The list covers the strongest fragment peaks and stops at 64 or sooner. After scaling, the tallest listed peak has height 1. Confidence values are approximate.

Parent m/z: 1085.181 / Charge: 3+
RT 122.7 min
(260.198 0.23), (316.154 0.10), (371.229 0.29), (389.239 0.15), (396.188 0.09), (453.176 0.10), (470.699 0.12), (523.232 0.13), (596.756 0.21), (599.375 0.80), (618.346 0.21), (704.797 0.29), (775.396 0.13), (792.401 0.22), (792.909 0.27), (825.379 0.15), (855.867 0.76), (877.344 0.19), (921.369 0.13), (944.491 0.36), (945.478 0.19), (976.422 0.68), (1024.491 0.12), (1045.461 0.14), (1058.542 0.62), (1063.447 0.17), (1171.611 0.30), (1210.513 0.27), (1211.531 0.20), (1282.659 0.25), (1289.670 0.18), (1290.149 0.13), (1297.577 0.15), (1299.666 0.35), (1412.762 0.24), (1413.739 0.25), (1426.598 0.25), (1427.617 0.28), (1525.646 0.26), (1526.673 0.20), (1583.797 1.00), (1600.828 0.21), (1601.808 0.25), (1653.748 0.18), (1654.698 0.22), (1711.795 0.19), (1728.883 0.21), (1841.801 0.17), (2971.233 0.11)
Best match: HGFESGDFVSFSEVQGMIQLNGC(cam)QPIEIK, probability 99%
Chemical formula: C143H217N37O46S2 | Calculated monoisotopic mass: 3252.5220 Da | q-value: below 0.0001 | Source protein: Ubiquitin-like modifier-activating enzyme 1 (Uba1, G3IBG3) | Taxon: Cricetulus griseus | Neutral mass: 3252.521 Da | Residues the ladder does not order: H1-F8, S12-E13, G22-Q24, P25-I26, I28-K29
Identified fragments: 1583.797 y14-NH3, 599.375 y5, 855.867 b16^2, 976.422 b9, 1058.542 y9, 944.491 y8, 1299.666 y11, 1171.611 y10, 704.797 b13-H2O^2, 371.229 y3-H2O, 792.909 y14-NH3^2 M+1, 1210.513 b11, 1525.646 b14, 1426.598 b13, 1282.659 y11-NH3, 1412.762 y12, 260.198 y2, 792.401 y14-NH3^2, 1600.828 y14, 1728.883 y15, 596.756 b11-H2O^2, 877.344 b8, 1653.748 b15, 1841.801 b17, 1063.447 b10, 389.239 y3, 523.232 b10-H2O^2, 316.154 int. SEV

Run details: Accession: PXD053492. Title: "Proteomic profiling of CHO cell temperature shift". Sample organism: Cricetulus griseus. Sample details: strain: CHO-K1 (monoclonal antibody producing); material: cells; medium: SFM-II; treatment: 37 °C (no shift). Digestion enzyme: trypsin. The instrument was Orbitrap Eclipse, and the fragmentation method was HCD.